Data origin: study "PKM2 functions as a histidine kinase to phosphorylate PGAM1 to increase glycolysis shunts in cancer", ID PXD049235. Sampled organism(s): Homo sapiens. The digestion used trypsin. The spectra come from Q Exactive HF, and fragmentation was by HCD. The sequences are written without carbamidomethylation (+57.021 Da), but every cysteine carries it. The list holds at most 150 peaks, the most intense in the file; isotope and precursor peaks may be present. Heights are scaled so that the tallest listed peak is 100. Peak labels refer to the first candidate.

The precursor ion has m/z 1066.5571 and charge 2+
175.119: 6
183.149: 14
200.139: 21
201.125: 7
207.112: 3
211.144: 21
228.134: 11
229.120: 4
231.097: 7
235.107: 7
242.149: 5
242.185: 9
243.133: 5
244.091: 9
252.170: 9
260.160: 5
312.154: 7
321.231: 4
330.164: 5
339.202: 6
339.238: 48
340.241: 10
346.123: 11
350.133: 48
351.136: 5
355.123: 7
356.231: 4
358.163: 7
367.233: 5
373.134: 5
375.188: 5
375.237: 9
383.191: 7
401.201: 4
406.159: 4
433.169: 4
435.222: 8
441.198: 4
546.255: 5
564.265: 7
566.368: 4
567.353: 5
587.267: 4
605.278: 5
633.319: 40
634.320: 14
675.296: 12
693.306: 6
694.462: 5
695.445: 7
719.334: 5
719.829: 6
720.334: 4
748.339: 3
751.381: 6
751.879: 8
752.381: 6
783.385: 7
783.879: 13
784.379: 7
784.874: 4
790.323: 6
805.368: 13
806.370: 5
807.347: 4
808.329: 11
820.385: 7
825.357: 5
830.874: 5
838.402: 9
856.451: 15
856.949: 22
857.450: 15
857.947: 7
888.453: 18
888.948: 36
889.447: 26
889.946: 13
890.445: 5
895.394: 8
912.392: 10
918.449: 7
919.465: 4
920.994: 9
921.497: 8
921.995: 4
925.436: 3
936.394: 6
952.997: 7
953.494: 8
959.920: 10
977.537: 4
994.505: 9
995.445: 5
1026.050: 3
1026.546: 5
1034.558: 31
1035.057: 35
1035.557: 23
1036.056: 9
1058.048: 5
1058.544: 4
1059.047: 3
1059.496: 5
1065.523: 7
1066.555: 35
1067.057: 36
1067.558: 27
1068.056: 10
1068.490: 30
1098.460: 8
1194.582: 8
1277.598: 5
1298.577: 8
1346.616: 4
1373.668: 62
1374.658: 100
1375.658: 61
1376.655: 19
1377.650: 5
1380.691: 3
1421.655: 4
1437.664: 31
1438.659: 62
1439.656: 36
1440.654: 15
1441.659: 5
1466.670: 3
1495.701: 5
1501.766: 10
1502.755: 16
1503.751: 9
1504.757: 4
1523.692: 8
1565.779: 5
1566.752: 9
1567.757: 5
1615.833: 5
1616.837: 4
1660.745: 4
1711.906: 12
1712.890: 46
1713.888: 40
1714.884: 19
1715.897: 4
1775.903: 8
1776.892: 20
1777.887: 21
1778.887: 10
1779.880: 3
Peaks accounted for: 175.119 y1 +R, 375.237 y3 +TV, 633.319 y5 +EE, 748.339 y6 +D, 805.368 y7 +G, 918.449 y8 +L, 1194.582 y10 +Q(deam)F, 1438.659 y12 +PM(ox), 719.829 y12^2, 1566.752 y13 +K, 783.879 y13^2, 1776.892 y15 +PI, 888.948 y15^2, 952.997 y16^2 +K, 228.134 b2 +NL, 356.231 b3 +K, 566.368 b5 +PI, 694.462 b6 +K, 1277.598 y11-CH4SO, 1374.658 y12-CH4SO, 1502.755 y13-CH4SO, 751.879 y13-CH4SO^2, 1615.833 y14-CH4SO, 1712.890 y15-CH4SO, 856.949 y15-CH4SO^2, 920.994 y16-CH4SO^2, 339.202 b3-NH3, 200.139 a2, 1034.558 p-CH4SO^2, 1058.048 p-NH3^2, 1066.555 p^2, 312.154 int. ETV-H2O, 330.164 int. ETV, 339.238 int. LKP, 340.241 int. LKP 13C, 634.320 y5 13C, 720.334 y12^2 13C, 752.381 y13-CH4SO^2 13C, 784.379 y13^2 13C, 784.874 y13^2 13C2, 806.370 y7 13C, 857.450 y15-CH4SO^2 13C, 857.947 y15-CH4SO^2 13C2, 889.447 y15^2 13C, 889.946 y15^2 13C2, 890.445 y15^2 13C3, 921.497 y16-CH4SO^2 13C, 921.995 y16-CH4SO^2 13C2, 953.494 y16^2 13C, 1035.057 p-CH4SO^2 13C, 1035.557 p-CH4SO^2 13C2, 1036.056 p-CH4SO^2 13C3, 1058.544 p-NH3^2 13C, 1059.047 p-NH3^2 13C2, 1067.057 p^2 13C, 1067.558 p^2 13C2, 1068.056 p^2 13C3, 1375.658 y12-CH4SO 13C, 1376.655 y12-CH4SO 13C2, 1377.650 y12-CH4SO 13C3, 1439.656 y12 13C, 1440.654 y12 13C2, 1441.659 y12 13C3, 1503.751 y13-CH4SO 13C, 1504.757 y13-CH4SO 13C2, 1567.757 y13 13C, 1616.837 y14-CH4SO 13C, 1713.888 y15-CH4SO 13C, 1714.884 y15-CH4SO 13C2, 1715.897 y15-CH4SO 13C3, 1777.887 y15 13C, 1778.887 y15 13C2, 1779.880 y15 13C3
Interpretation: NLKPIKPM(ox)Q(deam)FLGDEETVR
P(correct): 0.95
Formula: C94H154N24O30S | Mass error: +0.6 ppm | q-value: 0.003 | Protein: Phosphoglycerate mutase 1 (PGAM1, P18669) | Protein's organism: Homo sapiens | Precursor neutral mass: 2131.100 Da